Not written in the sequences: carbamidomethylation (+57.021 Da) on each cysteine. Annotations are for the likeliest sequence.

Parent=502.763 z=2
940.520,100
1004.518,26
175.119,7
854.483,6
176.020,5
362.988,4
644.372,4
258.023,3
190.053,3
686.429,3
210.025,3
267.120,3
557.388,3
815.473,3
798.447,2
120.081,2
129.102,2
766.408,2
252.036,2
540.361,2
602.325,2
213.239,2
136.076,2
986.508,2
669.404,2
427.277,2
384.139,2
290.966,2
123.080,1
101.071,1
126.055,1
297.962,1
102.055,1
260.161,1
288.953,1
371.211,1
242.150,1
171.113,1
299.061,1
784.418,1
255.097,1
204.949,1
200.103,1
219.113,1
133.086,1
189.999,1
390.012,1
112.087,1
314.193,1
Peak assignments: y1 +R 175.12; y4 +LLR 557.39; y5 +E 686.43; y6 +E 815.47; b1 +[+42.0106]-M[+15.9949] 190.05; y2-NH3 314.19; y3-NH3 427.28; y4-NH3 540.36; y5-NH3 669.40; y6-NH3 798.45; b2-CH4SO 255.10; b3-CH4SO 384.14; b6-CH4SO 766.41; prec 1004.52; imm. E 102.06; imm. R-NH3 112.09
Best match: [+42.0106]-M[+15.9949]EELLRR
Confidence in the match: very likely, 90%
Modified residues: acetylation on the N-terminus and oxidation on M1 | Elemental formula: C41H73N13O14S | Intensity explained: 27% | Cleavages seen: 4 of 6 | Order not shown by the fragments: L4-R6

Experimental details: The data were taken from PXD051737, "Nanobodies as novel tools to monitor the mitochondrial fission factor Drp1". The sample was prepared from Homo sapiens. The sample: strain: U2OS; material: cell lysate pull-down (bound fraction); extract: nanotrap immunoprecipitation. The digesting enzyme was trypsin. Instrument used: Q Exactive HF. These are deconvoluted peaks, so an ion of higher charge, the precursor included, can appear at its 1+ m/z.